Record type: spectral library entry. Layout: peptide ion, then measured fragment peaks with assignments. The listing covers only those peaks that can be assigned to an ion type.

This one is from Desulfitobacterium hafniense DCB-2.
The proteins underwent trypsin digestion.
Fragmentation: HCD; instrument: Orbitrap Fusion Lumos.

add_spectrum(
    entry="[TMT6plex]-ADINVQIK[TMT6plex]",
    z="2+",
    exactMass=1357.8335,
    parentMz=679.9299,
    mz_values=[101.072, 230.172, 273.215, 301.210, 376.279, 416.238, 489.366, 501.329, 529.324, 615.371, 617.424, 643.367, 714.441, 742.438, 870.497, 943.618, 983.583],
    intensity_values=[80, 1000, 96, 96, 457, 446, 159, 202, 333, 89, 130, 279, 126, 140, 239, 77, 69],
    annotation=["imm(Q)", "tag ion", "a1", "b1", "y1", "b2", "y2", "a3", "b3", "a4", "y3", "b4", "a5", "b5", "b6", "y6", "b7"]
)
How sure: secure

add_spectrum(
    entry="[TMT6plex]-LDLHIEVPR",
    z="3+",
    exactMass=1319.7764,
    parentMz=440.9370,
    mz_values=[110.072, 158.094, 175.121, 201.125, 215.141, 223.158, 229.121, 230.172, 243.136, 251.153, 255.148, 272.174, 315.263, 343.258, 354.217, 354.719, 371.244, 375.720, 458.286, 475.784, 479.266, 482.277, 500.287, 543.376, 571.371, 613.372, 680.436, 708.431, 750.432],
    intensity_values=[539, 33, 110, 23, 25, 89, 10, 77, 63, 85, 305, 135, 35, 72, 25, 59, 157, 57, 1000, 15, 14, 54, 321, 99, 410, 352, 41, 56, 40],
    annotation=["imm(H)", "y1-NH3", "y1", "int DL-CO", "int IE-CO", "int LH-CO", "int DL", "tag ion", "int IE", "int LH", "y2-NH3", "y2", "a1", "b1", "y3-NH3", "b4 2+", "y3", "y6 2+", "b2", "b6 2+", "int DLHI", "y4-H2O", "y4", "a3", "b3", "y5", "a4", "b4", "y6"]
)
How sure: secure

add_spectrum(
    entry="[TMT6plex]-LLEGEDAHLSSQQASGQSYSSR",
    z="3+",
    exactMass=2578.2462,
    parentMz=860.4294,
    mz_values=[101.072, 110.072, 158.094, 175.120, 181.110, 187.073, 209.105, 223.157, 230.172, 245.126, 251.152, 273.122, 302.101, 315.262, 332.159, 343.257, 344.159, 349.186, 431.192, 456.342, 495.224, 512.252, 547.792, 585.386, 599.283, 638.847, 642.408, 647.853, 727.342, 743.453, 771.451, 784.363, 868.469, 871.397, 886.479, 925.413, 929.521, 942.434, 957.516, 1052.481, 1053.469, 1066.581, 1070.494, 1094.578, 1181.529, 1198.553, 1285.587, 1354.607, 1372.617, 1467.696, 1485.701],
    intensity_values=[24, 866, 38, 102, 37, 31, 80, 40, 238, 26, 45, 37, 36, 82, 38, 202, 36, 36, 26, 117, 28, 41, 176, 177, 42, 26, 93, 40, 37, 24, 104, 68, 36, 169, 1000, 29, 106, 178, 823, 34, 89, 31, 137, 52, 52, 77, 117, 67, 315, 30, 116],
    annotation=["imm(Q)", "imm(H)", "y1-NH3", "y1", "int AH-CO", "int EG", "int AH", "int HL-CO", "tag ion", "y2-NH3", "int HL", "int SGQ", "int GED", "a1", "y3-NH3", "b1", "int SQQ", "y3", "int SSQQ", "b2", "y4-NH3", "y4", "b8 2+", "b3", "y5", "b10-H2O 2+", "b4", "b10 2+", "y6", "a5", "b5", "y7", "b6-H2O", "y8", "b6", "y9-NH3", "a7", "y9", "b7", "y10-H2O", "y10-NH3", "a8", "y10", "b8", "y11-NH3", "y11", "y12", "y13-H2O", "y13", "y14-H2O", "y14"]
)
How sure: secure

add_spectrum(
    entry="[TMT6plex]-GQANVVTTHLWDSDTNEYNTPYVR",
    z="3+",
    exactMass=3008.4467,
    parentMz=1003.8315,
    mz_values=[110.072, 136.077, 175.120, 230.172, 486.291, 517.280, 534.308, 600.335, 671.409, 699.404, 776.423, 798.474, 881.509, 899.522, 912.462, 982.560, 1000.570, 1256.597, 1458.665, 1759.771],
    intensity_values=[1000, 108, 236, 597, 181, 144, 264, 785, 268, 806, 793, 402, 180, 296, 207, 389, 305, 341, 126, 130],
    annotation=["imm(H)", "imm(Y)", "y1", "tag ion", "b3", "y4-NH3", "y4", "b4", "a5", "b5", "b12 2+", "b6", "b7-H2O", "b7", "y7", "b8-H2O", "b8", "y10", "y12", "y14"]
)
How sure: secure

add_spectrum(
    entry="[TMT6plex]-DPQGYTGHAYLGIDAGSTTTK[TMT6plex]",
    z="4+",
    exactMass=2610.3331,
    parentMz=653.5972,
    mz_values=[110.072, 136.077, 230.172, 345.200, 376.280, 477.328, 543.270, 578.376, 578.788, 660.320, 679.424, 716.859, 745.373, 790.406, 859.431, 948.470],
    intensity_values=[578, 266, 874, 252, 872, 597, 456, 291, 1000, 510, 189, 204, 486, 200, 292, 459],
    annotation=["imm(H)", "imm(Y)", "tag ion", "b1", "y1", "y2", "b8 2+", "y3", "b9 2+", "b10 2+", "y4", "b11 2+", "b12 2+", "b5", "b14 2+", "b7"]
)
How sure: secure

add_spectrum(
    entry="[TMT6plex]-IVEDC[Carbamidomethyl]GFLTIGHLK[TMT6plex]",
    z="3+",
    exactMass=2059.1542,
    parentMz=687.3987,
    mz_values=[110.072, 120.082, 133.044, 167.094, 187.146, 195.089, 197.130, 215.141, 223.157, 230.172, 251.152, 308.175, 313.716, 315.262, 342.227, 343.257, 365.131, 376.279, 398.770, 409.223, 414.332, 442.327, 449.294, 489.364, 543.375, 571.370, 626.424, 668.388, 683.446, 796.531, 818.435, 846.430, 875.457, 885.441, 897.579, 903.452, 1010.664, 1022.526, 1050.521, 1135.611, 1163.606, 1236.659, 1246.643, 1264.653, 1434.761, 1435.764],
    intensity_values=[235, 584, 33, 94, 82, 161, 31, 56, 50, 372, 50, 98, 164, 123, 104, 228, 21, 667, 31, 26, 22, 256, 31, 783, 22, 228, 256, 24, 667, 207, 91, 212, 48, 25, 230, 1000, 61, 347, 612, 37, 145, 24, 133, 94, 40, 47],
    annotation=["imm(H)", "imm(F)", "imm(C(cam))", "int GH-CO", "int LT-CO", "int GH", "int LT-H2O", "int LT", "int HL-CO", "tag ion", "int HL", "int IGH", "y3 2+", "a1", "y4 2+", "b1", "int C[Carbamidomethyl]GF", "y1", "y5 2+", "int TIGH", "a2", "b2", "y6 2+", "y2", "a3", "b3", "y3", "b4-H2O", "y4", "y5", "a5", "b5", "a6", "b6-H2O", "y6", "b6", "y7", "a7", "b7", "a8", "b8", "a9", "b9-H2O", "b9", "b11", "b11 M+1"]
)
How sure: secure